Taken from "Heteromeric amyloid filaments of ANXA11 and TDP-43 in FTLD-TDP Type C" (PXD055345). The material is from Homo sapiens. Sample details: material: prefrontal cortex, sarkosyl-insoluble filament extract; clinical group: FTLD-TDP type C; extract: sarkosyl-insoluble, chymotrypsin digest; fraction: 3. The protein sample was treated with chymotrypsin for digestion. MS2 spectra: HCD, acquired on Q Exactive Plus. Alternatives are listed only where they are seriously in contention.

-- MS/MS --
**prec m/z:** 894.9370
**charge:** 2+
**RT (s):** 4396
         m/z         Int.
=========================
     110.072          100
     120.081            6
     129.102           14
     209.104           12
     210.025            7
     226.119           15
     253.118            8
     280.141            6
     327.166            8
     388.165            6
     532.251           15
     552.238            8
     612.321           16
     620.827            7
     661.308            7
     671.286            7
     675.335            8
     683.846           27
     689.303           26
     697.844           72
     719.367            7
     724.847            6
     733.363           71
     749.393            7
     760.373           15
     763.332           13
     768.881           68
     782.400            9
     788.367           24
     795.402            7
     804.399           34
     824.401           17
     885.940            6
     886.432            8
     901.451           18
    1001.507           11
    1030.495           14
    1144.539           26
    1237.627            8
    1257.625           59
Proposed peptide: (pyro)-QNPQTHVIENLHAAAY
How sure: 0.99
Mods: cyclisation to pyroglutamate on the N-terminus
Molecular formula: C79H117N23O25
Matched intensity: 81%
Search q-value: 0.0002
From protein: Cytochrome b-c1 complex subunit 2, mitochondrial (UQCRC2, P22695)
Residues: 167-182
Organism: Homo sapiens
Residues the ladder does not order: Q1-N2, P3-T5
Peaks accounted for: 253.118: y2 | 532.251: y5 | 1001.507: y9 | 1237.627: y11 | 782.400: y14²⁺ | 552.238: b5 | 689.303: b6 | 788.367: b7 | 901.451: b8 | 1030.495: b9 | 1144.539: b10 | 1257.625: b11 | 697.844: b12²⁺ | 733.363: b13²⁺ | 768.881: b14²⁺ | 804.399: b15²⁺ | 671.286: b6-H2O | 724.847: b13-NH3²⁺ | 760.373: b14-NH3²⁺ | 661.308: a6 | 209.104: internal HA | 226.119: internal PQ | 280.141: internal HAA | 327.166: internal PQT | 110.072: imm(H)